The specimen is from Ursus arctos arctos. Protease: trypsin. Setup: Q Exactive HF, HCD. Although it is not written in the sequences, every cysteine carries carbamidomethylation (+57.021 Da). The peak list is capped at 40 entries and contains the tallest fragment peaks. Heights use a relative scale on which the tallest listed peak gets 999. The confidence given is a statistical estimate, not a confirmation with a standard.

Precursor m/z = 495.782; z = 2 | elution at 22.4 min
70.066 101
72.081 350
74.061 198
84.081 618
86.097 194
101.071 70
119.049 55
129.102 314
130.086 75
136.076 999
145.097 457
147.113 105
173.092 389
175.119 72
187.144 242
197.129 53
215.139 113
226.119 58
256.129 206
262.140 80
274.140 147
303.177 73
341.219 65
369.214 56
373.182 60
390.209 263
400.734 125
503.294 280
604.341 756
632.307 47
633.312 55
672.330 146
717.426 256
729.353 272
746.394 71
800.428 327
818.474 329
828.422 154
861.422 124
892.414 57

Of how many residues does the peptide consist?
10 residues long.

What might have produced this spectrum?
TATLTISGAR
Est. probability: 99%

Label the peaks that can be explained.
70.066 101 none
72.081 350 none
74.061 198 a1
84.081 618 none
86.097 194 Imm-L/I
101.071 70 none
119.049 55 none
129.102 314 none
130.086 75 none
136.076 999 none
145.097 457 a2
147.113 105 none
173.092 389 b2
175.119 72 y1
187.144 242 TL-CO internal
197.129 53 TL-H2O internal
215.139 113 TL internal
226.119 58 none
256.129 206 b3-H2O
262.140 80 none
274.140 147 b3
303.177 73 y3
341.219 65 none
369.214 56 b4-H2O
373.182 60 y4-NH3
390.209 263 y4
400.734 125 y8-H2O++
503.294 280 y5
604.341 756 y6
632.307 47 none
633.312 55 none
672.330 146 none
717.426 256 y7
729.353 272 none
746.394 71 none
800.428 327 none
818.474 329 y8
828.422 154 none
861.422 124 none
892.414 57 none

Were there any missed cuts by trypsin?
Zero.

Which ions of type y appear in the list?
y1, y3, y4, y5, y6, y7 and y8.

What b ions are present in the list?
b2 and b3.

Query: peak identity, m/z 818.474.
m/z 818.474 is identified as y8, representing the last 8 residues (TLTISGAR), charge 1+.